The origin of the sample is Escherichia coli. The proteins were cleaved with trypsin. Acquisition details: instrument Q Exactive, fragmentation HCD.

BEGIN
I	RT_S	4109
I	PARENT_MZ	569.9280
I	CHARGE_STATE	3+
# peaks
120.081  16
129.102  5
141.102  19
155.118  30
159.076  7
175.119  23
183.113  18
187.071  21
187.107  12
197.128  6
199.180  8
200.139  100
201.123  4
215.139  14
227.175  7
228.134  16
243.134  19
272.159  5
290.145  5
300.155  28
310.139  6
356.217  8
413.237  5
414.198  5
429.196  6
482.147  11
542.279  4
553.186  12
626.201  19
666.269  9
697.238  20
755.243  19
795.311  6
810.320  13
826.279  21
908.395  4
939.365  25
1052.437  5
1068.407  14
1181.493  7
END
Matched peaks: 175.119 (y1 +R), 290.145 (y2 +D), 755.243 (y4 +GC[+305.0682]), 826.279 (y5 +A), 939.365 (y6 +L), 1068.407 (y7 +E), 1181.493 (y8 +L), 228.134 (b2 +NI), 414.198 (b4 +GE), 200.139 (a2), 300.155 (int(IGE)), 356.217 (int(EIL)), 413.237 (int(IGEI))
Rank 1: NIGEILELAGC[+305.0682]DR - 85%
Formula: C68H114N20O27S2
Calculated monoisotopic mass: 1706.7604 Da
Backbone bonds with an ion: 9 of 12
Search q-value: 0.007
Protein's organism: Escherichia coli
Observed mass: 1706.762 Da
Order taken from the database: N1-I2, G3-E4, G10-C11